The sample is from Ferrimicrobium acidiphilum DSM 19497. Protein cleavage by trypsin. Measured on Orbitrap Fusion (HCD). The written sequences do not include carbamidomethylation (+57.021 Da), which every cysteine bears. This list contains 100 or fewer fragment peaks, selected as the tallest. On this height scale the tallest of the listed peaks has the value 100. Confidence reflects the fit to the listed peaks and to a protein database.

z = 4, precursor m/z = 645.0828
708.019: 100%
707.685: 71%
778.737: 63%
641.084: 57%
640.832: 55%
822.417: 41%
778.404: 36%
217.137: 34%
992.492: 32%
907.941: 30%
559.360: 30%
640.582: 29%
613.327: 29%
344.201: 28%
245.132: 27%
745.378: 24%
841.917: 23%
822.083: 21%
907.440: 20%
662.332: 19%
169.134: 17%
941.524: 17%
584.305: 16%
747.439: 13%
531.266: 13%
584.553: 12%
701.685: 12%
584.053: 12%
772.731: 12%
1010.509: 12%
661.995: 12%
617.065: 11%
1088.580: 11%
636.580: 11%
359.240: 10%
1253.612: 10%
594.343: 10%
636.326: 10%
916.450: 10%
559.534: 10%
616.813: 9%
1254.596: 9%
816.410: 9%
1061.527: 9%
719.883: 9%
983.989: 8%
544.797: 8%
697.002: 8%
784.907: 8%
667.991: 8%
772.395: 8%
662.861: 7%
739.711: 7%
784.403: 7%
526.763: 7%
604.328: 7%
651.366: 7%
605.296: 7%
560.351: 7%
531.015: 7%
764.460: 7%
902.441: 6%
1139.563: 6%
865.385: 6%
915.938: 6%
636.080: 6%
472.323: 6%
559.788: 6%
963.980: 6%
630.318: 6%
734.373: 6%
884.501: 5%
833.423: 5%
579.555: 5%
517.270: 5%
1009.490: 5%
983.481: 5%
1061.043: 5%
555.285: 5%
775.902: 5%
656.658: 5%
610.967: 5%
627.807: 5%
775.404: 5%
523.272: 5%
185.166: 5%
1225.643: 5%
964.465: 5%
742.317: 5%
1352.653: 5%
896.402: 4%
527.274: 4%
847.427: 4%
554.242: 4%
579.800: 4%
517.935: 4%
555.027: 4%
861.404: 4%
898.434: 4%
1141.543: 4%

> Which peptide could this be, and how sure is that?
LMVIHGLMDENVHFGHTSSLIAR
Assignment confidence: 0.99

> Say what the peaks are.
217.137 -> a2, 245.132 -> b2, 344.201 -> b3, 359.240 -> y3, 472.323 -> y4, 523.272 -> y14(3+), 544.797 -> y10(2+), 559.360 -> y5, 584.053 -> y21(4+), 584.305 -> y21(4+) M+1, 584.553 -> y21(4+) M+2, 594.343 -> b5, 604.328 -> y11-18(2+), 605.296 -> y16(3+), 610.967 -> b16(3+), 613.327 -> y11(2+), 616.813 -> y22(4+), 617.065 -> y22(4+) M+1, 640.582 -> p-18(4+), 640.832 -> p-17(4+), 641.084 -> p-17(4+) M+1, 651.366 -> b6, 661.995 -> y18(3+), 662.332 -> y18(3+) M+1, 662.861 -> y12(2+), 707.685 -> y19(3+), 708.019 -> y19(3+) M+1, 719.883 -> y13(2+), 745.378 -> b13(2+), 747.439 -> y7, 764.460 -> b7, 775.404 -> y14-18(2+), 775.902 -> y14-17(2+), 778.404 -> y21(3+), 778.737 -> y21(3+) M+1, 784.403 -> y14(2+), 784.907 -> y14(2+) M+1, 822.083 -> y22(3+), 822.417 -> y22(3+) M+1, 841.917 -> y15(2+), 847.427 -> b15(2+), 884.501 -> y8, 898.434 -> y16-18(2+), 907.440 -> y16(2+), 907.941 -> y16(2+) M+1, 915.938 -> b16(2+), 941.524 -> y9, 963.980 -> y17(2+), 983.481 -> y18-18(2+), 983.989 -> y18-17(2+), 992.492 -> y18(2+), 1010.509 -> b9, 1088.580 -> y10, 1139.563 -> b10, 1225.643 -> y11, 1253.612 -> b11